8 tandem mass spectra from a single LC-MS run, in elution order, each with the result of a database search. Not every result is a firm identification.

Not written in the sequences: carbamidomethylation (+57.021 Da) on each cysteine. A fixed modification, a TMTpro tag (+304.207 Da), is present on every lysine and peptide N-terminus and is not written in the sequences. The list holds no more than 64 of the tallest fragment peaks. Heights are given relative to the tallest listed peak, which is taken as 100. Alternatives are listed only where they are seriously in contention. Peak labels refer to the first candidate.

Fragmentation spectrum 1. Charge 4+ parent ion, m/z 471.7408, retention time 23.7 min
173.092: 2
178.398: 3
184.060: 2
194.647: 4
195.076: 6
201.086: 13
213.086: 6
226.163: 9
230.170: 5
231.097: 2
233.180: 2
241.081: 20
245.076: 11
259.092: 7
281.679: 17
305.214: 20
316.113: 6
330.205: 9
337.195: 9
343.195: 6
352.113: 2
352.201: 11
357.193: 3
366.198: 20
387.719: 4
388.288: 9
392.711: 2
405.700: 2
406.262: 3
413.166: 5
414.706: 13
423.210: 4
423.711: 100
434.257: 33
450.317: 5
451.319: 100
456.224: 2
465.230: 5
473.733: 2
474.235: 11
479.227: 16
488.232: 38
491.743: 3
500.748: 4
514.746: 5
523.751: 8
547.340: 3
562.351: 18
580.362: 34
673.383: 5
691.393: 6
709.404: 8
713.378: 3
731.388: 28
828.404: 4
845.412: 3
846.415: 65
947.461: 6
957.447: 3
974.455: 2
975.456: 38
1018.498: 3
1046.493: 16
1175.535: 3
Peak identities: 173.09 [int(EA-CO)]; 201.09 [int(EA)]; 226.16 [y1++]; 231.10 [int(EE-CO)]; 241.08 [int(EE-H2O)]; 245.08 [int(DE)]; 259.09 [int(EE)]; 281.68 [y2-H2O++]; 305.21 [tag ion]; 316.11 [int(DEA)]; 406.26 [a1]; 413.17 [int(IS(-18.01)DD)]; 434.26 [b1]; 451.32 [y1]; 547.34 [b2]; 562.35 [y2-H2O]; 580.36 [y2]; 691.39 [y3-H2O]; 709.40 [y3]; 713.38 [b4-H2O]; 731.39 [b4]; 828.40 [b5-H2O]; 846.42 [b5]; 947.46 [a6]; 957.45 [b6-H2O]; 975.46 [b6]; 1018.50 [a7]; 1046.49 [b7]; 1175.54 [b8]
Ranking:
  EIS(-18.01)DDEAEEEK - 0.85
Formula: C67[13C]14H128N14[15N]4O32
Precursor error: +2.5 ppm
Matched intensity: 60%
Cleavages seen: 9 of 10

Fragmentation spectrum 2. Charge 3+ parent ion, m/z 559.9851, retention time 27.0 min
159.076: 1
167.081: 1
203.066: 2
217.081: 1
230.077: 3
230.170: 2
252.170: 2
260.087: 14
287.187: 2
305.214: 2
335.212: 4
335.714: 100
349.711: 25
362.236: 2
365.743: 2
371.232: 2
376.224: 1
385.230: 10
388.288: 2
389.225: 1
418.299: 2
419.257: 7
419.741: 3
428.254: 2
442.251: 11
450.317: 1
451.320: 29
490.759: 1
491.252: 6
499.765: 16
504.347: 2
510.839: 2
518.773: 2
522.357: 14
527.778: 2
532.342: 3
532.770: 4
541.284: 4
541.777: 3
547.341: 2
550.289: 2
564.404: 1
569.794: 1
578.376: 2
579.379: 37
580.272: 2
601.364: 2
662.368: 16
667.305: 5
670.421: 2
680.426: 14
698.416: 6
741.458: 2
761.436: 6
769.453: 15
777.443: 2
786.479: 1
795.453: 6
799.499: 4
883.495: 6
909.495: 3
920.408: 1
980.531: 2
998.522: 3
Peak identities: 305.21 [tag ion]; 362.24 [b1]; 389.23 [y5-H2O++]; 419.26 [b2]; 451.32 [y1]; 504.35 [a3]; 522.36 [y2]; 532.34 [b3]; 579.38 [y3]; 601.36 [b4]; 670.42 [a5]; 680.43 [y4]; 698.42 [b5]; 741.46 [a6]; 769.45 [b6]; 777.44 [y5-H2O]; 795.45 [y5]; 883.50 [b7]; 909.50 [y6]; 980.53 [y7]; 998.52 [b8]
Ranking:
  GGLS(-18.01)PANDTGAK - 0.90
Formula: C60[13C]14H122N16[15N]4O23
Precursor error: -0.5 ppm
Matched intensity: 37%
Cleavages seen: 11 of 11

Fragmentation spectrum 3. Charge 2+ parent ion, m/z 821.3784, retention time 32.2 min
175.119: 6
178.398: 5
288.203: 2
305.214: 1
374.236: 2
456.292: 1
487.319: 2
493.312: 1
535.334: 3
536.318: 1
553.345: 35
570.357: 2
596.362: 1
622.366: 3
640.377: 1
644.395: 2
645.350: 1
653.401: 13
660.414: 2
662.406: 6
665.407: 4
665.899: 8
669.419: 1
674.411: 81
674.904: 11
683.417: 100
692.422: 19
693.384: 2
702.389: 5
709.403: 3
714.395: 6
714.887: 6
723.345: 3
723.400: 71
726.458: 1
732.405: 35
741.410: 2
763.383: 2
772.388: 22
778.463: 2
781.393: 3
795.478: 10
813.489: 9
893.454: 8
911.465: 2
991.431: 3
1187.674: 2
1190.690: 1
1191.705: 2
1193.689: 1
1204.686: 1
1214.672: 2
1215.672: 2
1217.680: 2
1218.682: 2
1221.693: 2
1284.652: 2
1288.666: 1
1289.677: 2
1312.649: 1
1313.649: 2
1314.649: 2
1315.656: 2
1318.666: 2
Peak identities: 175.12 [y1]; 288.20 [y2]; 305.21 [tag ion]; 456.29 [y4]; 487.32 [b2-H3PO4]; 536.32 [y5-NH3]; 553.35 [y5]; 622.37 [y6-H3PO4]; 772.39 [precursor-H3PO4++]; 778.46 [y7-H3PO4]; 991.43 [b5-H3PO4]
Ranking:
  S(+79.97)LT(+79.97)RS(+79.97)PPAIR - 0.90
Formula: C55[13C]7H112N17[15N]2O26P3
Precursor error: +0.5 ppm
Matched intensity: 14%
Cleavages seen: 4 of 9

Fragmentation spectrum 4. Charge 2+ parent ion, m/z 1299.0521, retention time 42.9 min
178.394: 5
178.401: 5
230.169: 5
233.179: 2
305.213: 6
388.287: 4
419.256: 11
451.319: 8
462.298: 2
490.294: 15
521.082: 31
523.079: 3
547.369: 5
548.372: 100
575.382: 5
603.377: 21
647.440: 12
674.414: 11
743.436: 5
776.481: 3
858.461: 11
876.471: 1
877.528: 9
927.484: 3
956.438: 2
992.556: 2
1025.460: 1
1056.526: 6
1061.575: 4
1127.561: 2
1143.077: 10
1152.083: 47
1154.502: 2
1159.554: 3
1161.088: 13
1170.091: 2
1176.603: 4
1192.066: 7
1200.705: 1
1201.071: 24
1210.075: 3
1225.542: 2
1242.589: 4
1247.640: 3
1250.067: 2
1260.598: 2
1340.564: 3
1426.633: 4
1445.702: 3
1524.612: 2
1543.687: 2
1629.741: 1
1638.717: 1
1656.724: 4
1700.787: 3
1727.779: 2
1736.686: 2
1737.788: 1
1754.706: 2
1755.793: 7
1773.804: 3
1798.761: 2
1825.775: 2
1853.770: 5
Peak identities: 305.21 [tag ion]; 419.26 [b1]; 451.32 [y1]; 462.30 [a2]; 490.29 [b2]; 548.37 [y2]; 575.38 [a3]; 603.38 [b3]; 647.44 [y3]; 674.41 [b4]; 743.44 [b5-H3PO4]; 776.48 [y4]; 858.46 [b6-H3PO4]; 877.53 [y5]; 956.44 [b6]; 992.56 [y6]; 1025.46 [b7-H3PO4]; 1061.58 [y7-H3PO4]; 1154.50 [b8-H3PO4]; 1159.55 [y7]; 1176.60 [y8-H3PO4]; 1225.54 [b9-H3PO4]; 1247.64 [y9-H3PO4]; 1250.07 [precursor-H3PO4++]; 1340.56 [b10-H3PO4]; 1543.69 [y11-H3PO4]
Ranking:
  NAIAS(+79.97)DS(+79.97)EADS(+79.97)DTEVPK - 0.99
Formula: C86[13C]14H166N21[15N]4O48P3
Precursor error: +0.6 ppm
Matched intensity: 52%
Cleavages seen: 12 of 16

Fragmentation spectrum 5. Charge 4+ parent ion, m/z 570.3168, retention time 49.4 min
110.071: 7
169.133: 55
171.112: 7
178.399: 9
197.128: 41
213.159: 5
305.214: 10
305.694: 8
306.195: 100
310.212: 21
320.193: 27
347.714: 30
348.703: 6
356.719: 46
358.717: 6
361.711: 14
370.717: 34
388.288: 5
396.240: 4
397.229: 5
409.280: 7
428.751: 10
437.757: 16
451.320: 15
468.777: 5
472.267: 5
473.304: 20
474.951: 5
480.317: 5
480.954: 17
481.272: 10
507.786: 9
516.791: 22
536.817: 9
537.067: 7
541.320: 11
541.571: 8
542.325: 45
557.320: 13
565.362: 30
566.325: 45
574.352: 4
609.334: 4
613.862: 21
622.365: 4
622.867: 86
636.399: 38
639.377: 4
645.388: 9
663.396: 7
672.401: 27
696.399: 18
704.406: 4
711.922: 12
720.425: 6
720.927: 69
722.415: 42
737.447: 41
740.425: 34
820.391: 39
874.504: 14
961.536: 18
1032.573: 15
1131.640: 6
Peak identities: 110.07 [H immonium]; 169.13 [int(PV-CO)]; 171.11 [int(VA)]; 197.13 [int(PV)]; 213.16 [int(VI)]; 305.21 [tag ion]; 310.21 [int(PVI)]; 409.28 [int(PVIV)]; 428.75 [y5-H2O++]; 437.76 [y5++]; 451.32 [y1]; 472.27 [y6-H2O++]; 473.30 [b2]; 480.32 [int(PVIVA)]; 480.95 [y11+++]; 481.27 [y6++]; 507.79 [y7-H2O++]; 516.79 [y7++]; 542.33 [b3-H3PO4]; 557.32 [y8-H2O++]; 565.36 [y2]; 566.33 [y8++]; 613.86 [y9-H2O++]; 622.87 [y9++]; 636.40 [y3]; 639.38 [b4-H3PO4]; 663.40 [y10-H2O++]; 672.40 [y10++]; 711.92 [y11-H2O++]; 720.43 [y4-NH3]; 720.93 [y11++]; 722.42 [b12-H3PO4++]; 737.45 [y4]; 740.43 [b5-H3PO4]; 820.39 [b5-H2O]; 874.50 [y5]; 961.54 [y6]; 1032.57 [y7]; 1131.64 [y8]
Ranking:
  PAS(+79.97)PTPVIVASHTANK - 0.99
Formula: C86[13C]14H167N22[15N]4O31P
Precursor error: +0.1 ppm
Matched intensity: 70%
Cleavages seen: 12 of 15

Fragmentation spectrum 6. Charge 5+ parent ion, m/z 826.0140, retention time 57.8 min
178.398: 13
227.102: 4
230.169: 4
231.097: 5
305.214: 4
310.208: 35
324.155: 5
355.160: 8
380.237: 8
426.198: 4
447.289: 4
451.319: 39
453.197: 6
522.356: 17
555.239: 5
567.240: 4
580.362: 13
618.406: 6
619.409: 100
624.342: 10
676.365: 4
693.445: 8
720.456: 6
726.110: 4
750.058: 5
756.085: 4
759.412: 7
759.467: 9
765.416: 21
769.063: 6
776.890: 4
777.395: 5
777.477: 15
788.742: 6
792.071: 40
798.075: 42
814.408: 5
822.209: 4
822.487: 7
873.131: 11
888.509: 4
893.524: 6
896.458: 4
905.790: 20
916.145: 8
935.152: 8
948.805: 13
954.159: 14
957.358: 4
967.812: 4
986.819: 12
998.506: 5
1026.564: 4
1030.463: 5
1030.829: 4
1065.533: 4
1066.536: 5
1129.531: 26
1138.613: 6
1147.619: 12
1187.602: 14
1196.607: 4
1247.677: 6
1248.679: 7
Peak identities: 227.10 [int(PE)]; 231.10 [int(TE)]; 305.21 [tag ion]; 310.21 [y3++]; 324.16 [int(PPE)]; 380.24 [y5-H2O++]; 426.20 [int(PEAAG)]; 447.29 [b3-H3PO4++]; 451.32 [y1]; 453.20 [int(PPEE)]; 522.36 [y2]; 567.24 [int(PPEEGG)]; 619.41 [y3]; 676.37 [b6++]; 720.46 [y4]; 750.06 [b15+++]; 759.47 [y5-H2O]; 769.06 [b16+++]; 777.40 [b8++]; 777.48 [y5]; 798.08 [b17+++]; 822.21 [precursor-H2O^5]; 888.51 [y6-H2O]; 905.79 [b20+++]; 948.81 [b21+++]; 967.81 [b22+++]; 986.82 [b23+++]; 1138.61 [b4]; 1147.62 [b17-H3PO4++]; 1187.60 [b17-H2O++]; 1196.61 [b17++]
Ranking:
  KS(+79.97)SFNVSDVARPEAAGSPPEEGGCTEGTPAK at M+1 - 0.50
  KSS(+79.97)FNVSDVARPEAAGSPPEEGGCTEGTPAK at M+1 - 0.45

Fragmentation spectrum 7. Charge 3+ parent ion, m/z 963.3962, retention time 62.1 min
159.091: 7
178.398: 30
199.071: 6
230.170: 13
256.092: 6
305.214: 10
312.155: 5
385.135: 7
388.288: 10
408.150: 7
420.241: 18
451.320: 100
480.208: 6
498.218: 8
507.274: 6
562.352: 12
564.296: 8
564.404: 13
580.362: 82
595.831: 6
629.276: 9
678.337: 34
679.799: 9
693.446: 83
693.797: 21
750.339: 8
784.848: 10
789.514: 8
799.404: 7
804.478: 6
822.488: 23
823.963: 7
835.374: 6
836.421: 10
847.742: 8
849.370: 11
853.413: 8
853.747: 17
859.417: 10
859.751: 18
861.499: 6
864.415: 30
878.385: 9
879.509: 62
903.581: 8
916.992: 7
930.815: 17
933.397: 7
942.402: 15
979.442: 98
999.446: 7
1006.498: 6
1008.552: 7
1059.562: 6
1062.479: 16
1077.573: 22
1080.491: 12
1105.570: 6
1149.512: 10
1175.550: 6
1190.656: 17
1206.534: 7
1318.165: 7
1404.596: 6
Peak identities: 159.09 [W immonium]; 305.21 [tag ion]; 420.24 [b1]; 451.32 [y1]; 507.27 [b2]; 562.35 [y2-H2O]; 564.30 [b3]; 580.36 [y2]; 595.83 [y8-H3PO4++]; 678.34 [b4]; 693.45 [y3]; 804.48 [y4-H2O]; 822.49 [y4]; 836.42 [a5]; 861.50 [y5-H2O]; 864.42 [b5]; 879.51 [y5]; 979.44 [b6]; 1008.55 [y6]; 1062.48 [b7-H2O]; 1077.57 [y7-H3PO4]; 1080.49 [b7]; 1149.51 [b8-H3PO4]; 1175.55 [y7]; 1190.66 [y8-H3PO4]; 1206.53 [b9-H3PO4]
Ranking:
  DSGNWDTS(+79.97)GS(+79.97)ELS(+79.97)EGELEK - 0.90
Formula: C99[13C]14H179N24[15N]4O53P3
Precursor error: -2.4 ppm
Matched intensity: 65%
Cleavages seen: 14 of 18

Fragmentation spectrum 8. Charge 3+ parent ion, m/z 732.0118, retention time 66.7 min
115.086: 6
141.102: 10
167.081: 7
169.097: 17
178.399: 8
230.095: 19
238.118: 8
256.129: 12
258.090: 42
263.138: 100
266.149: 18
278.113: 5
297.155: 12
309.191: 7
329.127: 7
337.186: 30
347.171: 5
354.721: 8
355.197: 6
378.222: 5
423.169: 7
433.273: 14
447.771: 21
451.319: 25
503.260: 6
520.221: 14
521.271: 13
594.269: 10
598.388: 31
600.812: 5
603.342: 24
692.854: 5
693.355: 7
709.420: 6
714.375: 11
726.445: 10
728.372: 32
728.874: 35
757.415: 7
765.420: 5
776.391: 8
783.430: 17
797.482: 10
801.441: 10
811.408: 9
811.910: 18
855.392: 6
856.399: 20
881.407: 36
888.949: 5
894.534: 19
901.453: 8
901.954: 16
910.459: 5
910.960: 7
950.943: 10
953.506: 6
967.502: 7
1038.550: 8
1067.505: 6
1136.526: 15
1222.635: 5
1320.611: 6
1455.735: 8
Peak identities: 238.12 [int(PAS-H2O)]; 256.13 [int(PAS)]; 263.14 [y2]; 266.15 [int(PPA)]; 329.13 [int(APC)]; 337.19 [int(PPAA)]; 423.17 [y3]; 433.27 [b1]; 520.22 [y4]; 521.27 [int(PSPPAA)]; 594.27 [int(PPAAPC)]; 603.34 [b3-H3PO4]; 801.44 [b5-H3PO4]; 856.40 [y8]; 881.41 [b5-H2O]; 1067.51 [b7]; 1136.53 [b8-H2O]; 1320.61 [b10-H2O]
Ranking:
  QTS(+79.97)PTPASPSPPAAPCPF - 0.80
  QT(+79.97)SPTPASPSPPAAPCPF - 0.05

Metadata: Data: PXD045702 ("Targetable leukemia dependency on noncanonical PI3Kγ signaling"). The analysed material came from Homo sapiens. The study examines the dependency of acute leukemia cells on noncanonical PI3Kγ signaling, including PAK1 as a substrate, and the effects of the PI3Kγ inhibitor eganelisib. These runs are two injections of one TMTpro-18plex multiplexed phosphopeptide-enriched sample, so the conditions are mixed within each run. The proteins were cleaved with trypsin. The mass spectrometer used was Orbitrap Fusion Lumos, with HCD as the fragmentation method.